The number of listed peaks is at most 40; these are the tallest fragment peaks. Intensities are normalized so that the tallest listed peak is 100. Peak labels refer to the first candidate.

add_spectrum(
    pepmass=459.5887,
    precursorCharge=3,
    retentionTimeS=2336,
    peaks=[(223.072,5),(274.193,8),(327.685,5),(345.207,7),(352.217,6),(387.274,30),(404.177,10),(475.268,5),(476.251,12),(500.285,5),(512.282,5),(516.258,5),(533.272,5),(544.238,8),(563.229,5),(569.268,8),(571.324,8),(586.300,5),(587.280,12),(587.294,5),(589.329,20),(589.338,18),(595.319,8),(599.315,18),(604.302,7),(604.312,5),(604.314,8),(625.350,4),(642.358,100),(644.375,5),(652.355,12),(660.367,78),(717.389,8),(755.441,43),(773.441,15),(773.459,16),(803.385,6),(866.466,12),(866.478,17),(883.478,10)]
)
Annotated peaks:
274.193 y2 +VR
387.274 y3 +L
589.329 y5 +SD
660.367 y6 +A
773.459 y7 +L
476.251 b4
604.312 b5 +Q
717.389 b6 +L
571.324 y5-18
642.358 y6-18
755.441 y7-18
586.300 b5-18
587.280 b5-17
533.272 int KFEQ
Peptide: AKFEQLASDLVR
Estimated probability: 99%
Elemental formula: C61H101N17O19
Calculated monoisotopic mass: 1375.7460 Da
Precursor mass error: -1.2 ppm
Bonds covered: 6 of 11
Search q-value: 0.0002
From protein: Chaperone protein DnaK (dnaK, A0A3M7LBM4)
Location: 297-308
Measured neutral mass: 1375.744 Da
Order not shown by the fragments: A1-E4, S8-D9, V11-R12

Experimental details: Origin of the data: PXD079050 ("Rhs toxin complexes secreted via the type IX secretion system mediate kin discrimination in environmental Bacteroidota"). Species: Chryseobacterium nematophagum. The sample: material: culture supernatant (secreted proteins); genotype: wild type; time: overnight culture; extract: TCA precipitation. Enzyme used for proteolysis: trypsin. Run on timsTOF HT.